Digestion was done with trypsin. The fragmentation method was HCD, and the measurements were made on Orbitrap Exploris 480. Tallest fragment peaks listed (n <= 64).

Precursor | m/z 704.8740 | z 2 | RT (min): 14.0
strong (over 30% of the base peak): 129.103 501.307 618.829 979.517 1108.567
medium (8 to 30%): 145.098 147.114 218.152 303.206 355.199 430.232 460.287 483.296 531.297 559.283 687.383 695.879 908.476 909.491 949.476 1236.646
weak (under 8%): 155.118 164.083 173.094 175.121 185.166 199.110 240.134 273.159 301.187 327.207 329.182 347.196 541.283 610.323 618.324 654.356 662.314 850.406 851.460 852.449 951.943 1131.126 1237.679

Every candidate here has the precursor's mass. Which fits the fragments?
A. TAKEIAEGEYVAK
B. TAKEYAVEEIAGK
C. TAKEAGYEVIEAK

C, namely TAKEAGYEVIEAK.

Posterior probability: 0.99
Peak identities:
m/z 129.103: y1-18
m/z 979.517: y9
m/z 618.829: y11(2+)
m/z 1108.567: y10
m/z 908.476: y8
m/z 218.152: y2
m/z 147.114: y1
m/z 695.879: parent-18(2+)
m/z 430.232: b4
m/z 1236.646: y11
m/z 949.476: b9
m/z 145.098: a2
m/z 460.287: y4
m/z 173.094: b2
m/z 851.460: y7
m/z 850.406: b8
m/z 329.182: y3-18
m/z 610.323: y11-17(2+)
m/z 654.356: y12(2+)
m/z 347.196: y3
m/z 301.187: b3